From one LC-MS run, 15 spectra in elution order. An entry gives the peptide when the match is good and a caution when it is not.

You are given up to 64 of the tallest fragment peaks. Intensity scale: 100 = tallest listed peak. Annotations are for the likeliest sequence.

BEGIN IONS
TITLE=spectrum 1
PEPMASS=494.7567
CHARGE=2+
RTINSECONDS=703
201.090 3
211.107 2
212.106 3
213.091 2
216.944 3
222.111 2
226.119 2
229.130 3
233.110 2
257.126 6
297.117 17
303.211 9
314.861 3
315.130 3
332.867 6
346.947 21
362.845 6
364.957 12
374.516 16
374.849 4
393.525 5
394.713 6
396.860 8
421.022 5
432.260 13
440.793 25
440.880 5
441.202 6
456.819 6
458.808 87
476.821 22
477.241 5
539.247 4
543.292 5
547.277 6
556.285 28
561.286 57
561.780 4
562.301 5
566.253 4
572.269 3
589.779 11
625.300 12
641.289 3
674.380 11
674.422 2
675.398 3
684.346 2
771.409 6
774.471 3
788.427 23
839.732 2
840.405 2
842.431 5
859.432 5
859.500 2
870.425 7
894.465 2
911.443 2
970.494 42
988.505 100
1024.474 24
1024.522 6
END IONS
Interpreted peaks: 201.090 b2 | 297.117 b3-H2O | 303.211 y2 | 315.130 b3 | 394.713 y6²⁺ | 432.260 y3 | 539.247 b5-H2O | 543.292 y4-H2O | 674.380 y5 | 771.409 y6-NH3 | 788.427 y6 | 842.431 y7-NH3 | 988.505 p
Top candidate: EANLEERK
Reliability: unlikely, 25%

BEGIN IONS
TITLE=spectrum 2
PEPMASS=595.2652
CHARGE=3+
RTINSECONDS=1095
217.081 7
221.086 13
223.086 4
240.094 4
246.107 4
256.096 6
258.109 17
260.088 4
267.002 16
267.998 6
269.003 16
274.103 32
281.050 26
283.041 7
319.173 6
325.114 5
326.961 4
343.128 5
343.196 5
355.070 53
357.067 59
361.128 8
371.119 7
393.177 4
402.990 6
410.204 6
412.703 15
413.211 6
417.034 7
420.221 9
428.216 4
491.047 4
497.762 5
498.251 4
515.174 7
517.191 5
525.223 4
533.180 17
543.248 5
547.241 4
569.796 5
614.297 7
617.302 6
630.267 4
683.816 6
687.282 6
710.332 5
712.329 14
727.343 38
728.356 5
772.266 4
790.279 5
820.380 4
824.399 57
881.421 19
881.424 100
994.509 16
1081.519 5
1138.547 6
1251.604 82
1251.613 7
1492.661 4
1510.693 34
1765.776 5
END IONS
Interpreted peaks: no assignments
Top candidate: none found

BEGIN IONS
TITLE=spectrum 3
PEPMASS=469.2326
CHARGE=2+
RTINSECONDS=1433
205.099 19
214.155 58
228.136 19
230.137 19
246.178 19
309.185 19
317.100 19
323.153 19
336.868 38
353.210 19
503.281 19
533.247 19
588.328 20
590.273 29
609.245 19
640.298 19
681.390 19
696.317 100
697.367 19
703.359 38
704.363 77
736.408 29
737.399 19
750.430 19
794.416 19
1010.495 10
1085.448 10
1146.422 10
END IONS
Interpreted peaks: no assignments
Top candidate: unidentified

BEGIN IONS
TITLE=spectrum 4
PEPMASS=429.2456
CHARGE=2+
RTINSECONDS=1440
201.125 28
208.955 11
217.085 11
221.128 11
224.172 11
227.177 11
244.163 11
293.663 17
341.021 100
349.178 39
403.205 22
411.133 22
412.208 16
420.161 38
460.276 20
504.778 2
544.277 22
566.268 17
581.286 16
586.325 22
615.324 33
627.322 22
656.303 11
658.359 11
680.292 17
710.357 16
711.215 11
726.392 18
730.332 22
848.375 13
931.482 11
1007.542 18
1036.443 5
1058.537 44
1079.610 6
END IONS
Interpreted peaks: no assignments
Top candidate: no peptide assigned

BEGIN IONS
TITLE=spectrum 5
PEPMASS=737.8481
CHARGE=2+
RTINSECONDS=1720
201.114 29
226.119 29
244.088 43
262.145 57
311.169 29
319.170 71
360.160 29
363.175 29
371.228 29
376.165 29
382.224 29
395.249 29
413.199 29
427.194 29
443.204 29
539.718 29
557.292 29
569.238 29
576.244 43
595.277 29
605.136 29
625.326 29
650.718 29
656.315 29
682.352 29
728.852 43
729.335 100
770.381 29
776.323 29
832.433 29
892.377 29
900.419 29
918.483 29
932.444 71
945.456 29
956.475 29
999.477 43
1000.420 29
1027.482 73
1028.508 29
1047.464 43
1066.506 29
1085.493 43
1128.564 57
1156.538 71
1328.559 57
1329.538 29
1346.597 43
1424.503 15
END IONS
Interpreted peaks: 244.088 b2 | 262.145 y2 | 729.335 p-NH3²⁺ | 770.381 b7 | 932.444 y9 | 1027.482 b10 | 1047.464 y10 | 1156.538 b11 | 1328.559 b13
Top candidate: ENALDRAEGAEGDK
Reliability: likely, 75%

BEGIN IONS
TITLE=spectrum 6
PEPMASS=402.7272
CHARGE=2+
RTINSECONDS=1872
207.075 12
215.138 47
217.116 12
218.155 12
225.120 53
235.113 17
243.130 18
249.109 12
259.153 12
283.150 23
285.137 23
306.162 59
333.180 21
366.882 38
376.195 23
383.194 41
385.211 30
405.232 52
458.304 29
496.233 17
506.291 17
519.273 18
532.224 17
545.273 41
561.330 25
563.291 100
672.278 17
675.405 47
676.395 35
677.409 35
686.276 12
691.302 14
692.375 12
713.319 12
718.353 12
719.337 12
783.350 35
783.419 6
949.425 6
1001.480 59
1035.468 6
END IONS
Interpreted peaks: no assignments
Top candidate: unknown

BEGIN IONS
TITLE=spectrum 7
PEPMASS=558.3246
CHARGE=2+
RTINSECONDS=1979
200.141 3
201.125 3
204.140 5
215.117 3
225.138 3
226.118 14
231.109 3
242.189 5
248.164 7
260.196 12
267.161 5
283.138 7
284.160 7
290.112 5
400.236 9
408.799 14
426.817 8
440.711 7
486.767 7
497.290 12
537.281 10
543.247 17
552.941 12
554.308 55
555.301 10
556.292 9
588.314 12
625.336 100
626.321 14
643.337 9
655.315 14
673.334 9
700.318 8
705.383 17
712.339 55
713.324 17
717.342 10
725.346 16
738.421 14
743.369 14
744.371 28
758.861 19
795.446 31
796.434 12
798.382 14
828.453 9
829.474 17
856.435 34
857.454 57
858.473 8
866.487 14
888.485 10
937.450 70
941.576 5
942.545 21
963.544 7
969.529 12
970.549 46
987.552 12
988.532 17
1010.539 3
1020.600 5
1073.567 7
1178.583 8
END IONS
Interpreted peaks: no assignments
Top candidate: no reliable match

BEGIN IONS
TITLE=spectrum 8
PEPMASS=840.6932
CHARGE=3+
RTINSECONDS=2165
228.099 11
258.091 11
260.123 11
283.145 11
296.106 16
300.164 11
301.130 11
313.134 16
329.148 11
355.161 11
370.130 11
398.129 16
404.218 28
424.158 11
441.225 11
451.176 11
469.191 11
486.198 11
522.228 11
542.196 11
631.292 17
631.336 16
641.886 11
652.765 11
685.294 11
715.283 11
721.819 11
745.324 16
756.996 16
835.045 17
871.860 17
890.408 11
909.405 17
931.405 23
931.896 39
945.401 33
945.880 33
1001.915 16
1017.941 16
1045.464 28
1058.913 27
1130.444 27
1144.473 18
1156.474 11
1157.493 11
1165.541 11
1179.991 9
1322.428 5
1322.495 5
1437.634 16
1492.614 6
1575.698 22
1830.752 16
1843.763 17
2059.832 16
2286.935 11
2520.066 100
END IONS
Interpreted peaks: no assignments
Top candidate: no reliable match

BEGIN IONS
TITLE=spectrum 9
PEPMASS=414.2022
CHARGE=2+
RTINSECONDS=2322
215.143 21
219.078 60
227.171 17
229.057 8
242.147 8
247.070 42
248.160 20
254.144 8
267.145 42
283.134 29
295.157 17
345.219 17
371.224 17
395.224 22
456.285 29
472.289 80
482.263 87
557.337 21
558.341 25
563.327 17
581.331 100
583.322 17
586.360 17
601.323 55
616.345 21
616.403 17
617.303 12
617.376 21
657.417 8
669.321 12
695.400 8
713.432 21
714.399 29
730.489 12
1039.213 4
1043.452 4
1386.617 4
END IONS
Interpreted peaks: 219.078 a2 | 248.160 y2 | 395.224 y3 | 482.263 y4 | 563.327 y5-H2O | 581.331 y5
Top candidate: DMVSFTK
Reliability: probable, 85%
Bonds covered: 4 of 6

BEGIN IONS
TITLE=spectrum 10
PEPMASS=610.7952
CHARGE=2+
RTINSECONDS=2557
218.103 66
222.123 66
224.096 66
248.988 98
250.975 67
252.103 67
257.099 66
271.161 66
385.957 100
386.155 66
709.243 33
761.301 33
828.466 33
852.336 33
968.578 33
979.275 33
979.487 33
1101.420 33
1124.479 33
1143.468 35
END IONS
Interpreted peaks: no assignments
Top candidate: no reliable match

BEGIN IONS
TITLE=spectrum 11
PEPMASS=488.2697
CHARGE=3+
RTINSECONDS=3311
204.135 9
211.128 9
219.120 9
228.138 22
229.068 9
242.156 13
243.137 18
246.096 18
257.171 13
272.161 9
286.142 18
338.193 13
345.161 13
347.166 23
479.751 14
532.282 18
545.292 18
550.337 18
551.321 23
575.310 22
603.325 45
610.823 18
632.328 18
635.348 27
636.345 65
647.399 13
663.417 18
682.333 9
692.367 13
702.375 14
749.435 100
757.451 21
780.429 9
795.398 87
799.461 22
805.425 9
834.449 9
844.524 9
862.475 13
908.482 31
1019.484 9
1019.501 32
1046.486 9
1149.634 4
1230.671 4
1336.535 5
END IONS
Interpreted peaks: 243.137 b2 | 575.310 y9²⁺ | 632.328 y5 | 795.398 y6 | 908.482 y7 | 1019.501 y8-NH3 | 1149.634 y9
Top candidate: ELALQIYEEARK
Reliability: likely, 80%

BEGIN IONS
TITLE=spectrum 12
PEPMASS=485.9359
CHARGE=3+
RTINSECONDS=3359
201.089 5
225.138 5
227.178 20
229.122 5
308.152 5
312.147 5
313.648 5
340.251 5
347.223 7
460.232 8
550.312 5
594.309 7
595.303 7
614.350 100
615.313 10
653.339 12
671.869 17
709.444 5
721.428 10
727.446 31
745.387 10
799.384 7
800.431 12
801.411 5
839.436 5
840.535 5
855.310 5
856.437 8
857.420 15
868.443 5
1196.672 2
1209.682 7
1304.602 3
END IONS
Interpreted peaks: 229.122 b2 | 347.223 y3 | 550.312 y9²⁺ | 614.350 y10²⁺ | 671.869 y11²⁺ | 721.428 y6 | 1209.682 y10-H2O
Top candidate: LDQQLHIFNSLK
Reliability: likely, 80%

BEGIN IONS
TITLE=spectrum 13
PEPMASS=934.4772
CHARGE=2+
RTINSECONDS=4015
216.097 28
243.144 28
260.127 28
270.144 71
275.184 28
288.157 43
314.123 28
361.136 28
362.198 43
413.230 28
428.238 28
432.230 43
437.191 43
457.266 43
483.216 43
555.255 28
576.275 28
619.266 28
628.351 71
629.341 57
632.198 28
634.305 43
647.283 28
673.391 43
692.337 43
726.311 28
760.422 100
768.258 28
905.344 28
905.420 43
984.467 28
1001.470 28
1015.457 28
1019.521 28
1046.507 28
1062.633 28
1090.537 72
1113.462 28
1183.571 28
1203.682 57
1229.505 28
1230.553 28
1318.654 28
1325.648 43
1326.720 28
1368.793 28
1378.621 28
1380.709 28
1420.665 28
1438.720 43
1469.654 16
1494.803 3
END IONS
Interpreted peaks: 270.144 b3-H2O | 288.157 b3 | 760.422 y8 | 1019.521 y10 | 1090.537 y11 | 1318.654 y13
Top candidate: SSLVYDLAQMPSGTTGIK
Reliability: likely, 80%

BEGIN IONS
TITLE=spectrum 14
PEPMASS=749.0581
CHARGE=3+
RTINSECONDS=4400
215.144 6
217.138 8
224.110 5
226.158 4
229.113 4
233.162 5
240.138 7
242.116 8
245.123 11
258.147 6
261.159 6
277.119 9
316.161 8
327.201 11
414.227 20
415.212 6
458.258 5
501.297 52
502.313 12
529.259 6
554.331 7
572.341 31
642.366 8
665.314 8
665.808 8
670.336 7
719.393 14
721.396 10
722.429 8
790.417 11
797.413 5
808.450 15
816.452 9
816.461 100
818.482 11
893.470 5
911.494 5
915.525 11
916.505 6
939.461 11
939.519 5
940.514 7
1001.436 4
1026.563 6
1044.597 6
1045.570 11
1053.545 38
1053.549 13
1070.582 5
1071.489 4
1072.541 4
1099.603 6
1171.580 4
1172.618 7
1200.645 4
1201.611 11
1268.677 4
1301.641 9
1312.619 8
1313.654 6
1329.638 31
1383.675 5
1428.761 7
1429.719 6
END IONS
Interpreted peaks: no assignments
Top candidate: no confident match

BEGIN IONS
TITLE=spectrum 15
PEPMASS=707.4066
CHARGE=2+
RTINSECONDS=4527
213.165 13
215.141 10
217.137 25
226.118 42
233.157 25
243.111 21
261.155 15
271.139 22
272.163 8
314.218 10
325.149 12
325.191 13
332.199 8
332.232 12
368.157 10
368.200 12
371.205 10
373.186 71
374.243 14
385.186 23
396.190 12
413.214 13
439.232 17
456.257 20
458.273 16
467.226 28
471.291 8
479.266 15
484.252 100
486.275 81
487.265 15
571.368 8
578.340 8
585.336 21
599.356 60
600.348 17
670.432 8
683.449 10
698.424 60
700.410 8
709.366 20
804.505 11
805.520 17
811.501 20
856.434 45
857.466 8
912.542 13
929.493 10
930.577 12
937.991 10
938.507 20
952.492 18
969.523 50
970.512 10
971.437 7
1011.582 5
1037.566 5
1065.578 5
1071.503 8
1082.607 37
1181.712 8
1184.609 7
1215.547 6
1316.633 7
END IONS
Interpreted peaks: no assignments
Top candidate: no reliable match

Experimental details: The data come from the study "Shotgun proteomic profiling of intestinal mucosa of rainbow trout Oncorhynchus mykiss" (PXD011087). The specimen is from Oncorhynchus mykiss. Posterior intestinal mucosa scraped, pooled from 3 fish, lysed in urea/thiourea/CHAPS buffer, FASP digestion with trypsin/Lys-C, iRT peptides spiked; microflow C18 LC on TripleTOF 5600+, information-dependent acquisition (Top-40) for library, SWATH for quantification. Sample details: material: posterior intestinal mucosa; treatment: mock exposure (sterile tryptic soya broth); time: 3 days post exposure; extract: FASP tryptic digest. The protease used was trypsin. Acquired on TripleTOF 5600.